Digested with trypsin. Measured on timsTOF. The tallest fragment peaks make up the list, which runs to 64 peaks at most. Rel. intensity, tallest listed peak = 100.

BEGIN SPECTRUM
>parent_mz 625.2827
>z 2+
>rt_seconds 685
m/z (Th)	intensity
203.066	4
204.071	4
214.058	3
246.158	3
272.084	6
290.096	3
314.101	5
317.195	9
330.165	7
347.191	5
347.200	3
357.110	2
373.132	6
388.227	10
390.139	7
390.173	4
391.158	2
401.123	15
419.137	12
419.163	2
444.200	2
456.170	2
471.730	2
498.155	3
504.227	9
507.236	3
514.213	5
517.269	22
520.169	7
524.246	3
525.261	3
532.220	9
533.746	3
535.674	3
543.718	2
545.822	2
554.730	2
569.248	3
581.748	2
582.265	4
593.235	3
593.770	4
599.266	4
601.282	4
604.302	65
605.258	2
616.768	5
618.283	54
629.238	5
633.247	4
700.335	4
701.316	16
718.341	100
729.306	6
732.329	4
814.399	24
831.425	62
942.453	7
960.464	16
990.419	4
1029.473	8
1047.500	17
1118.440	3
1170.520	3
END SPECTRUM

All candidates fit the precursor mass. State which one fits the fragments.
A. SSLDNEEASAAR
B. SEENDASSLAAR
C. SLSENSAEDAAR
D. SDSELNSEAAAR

D - SDSELNSEAAAR. The b and y ions that match come to 3 for A, 2 for B, 3 for C and 14 for D.

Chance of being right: 99%
Peak identities:
ion	m/z
b_2	203.07
y_2	246.16
b_3-H2O	272.08
b_3	290.10
y_3	317.20
internal SEL	330.17
y_4	388.23
b_4-H2O	401.12
b_4	419.14
y_9-H2O++	471.73
a_5	504.23
b_5-H2O	514.21
y_5	517.27
y_10++	524.25
b_5	532.22
y_6	604.30
prec-NH3++	616.77
b_6-NH3	629.24
y_7-H2O	700.34
y_7-NH3	701.32
y_7	718.34
y_8-NH3	814.40
y_8	831.43
y_9-H2O	942.45
y_9	960.46
y_10	1047.50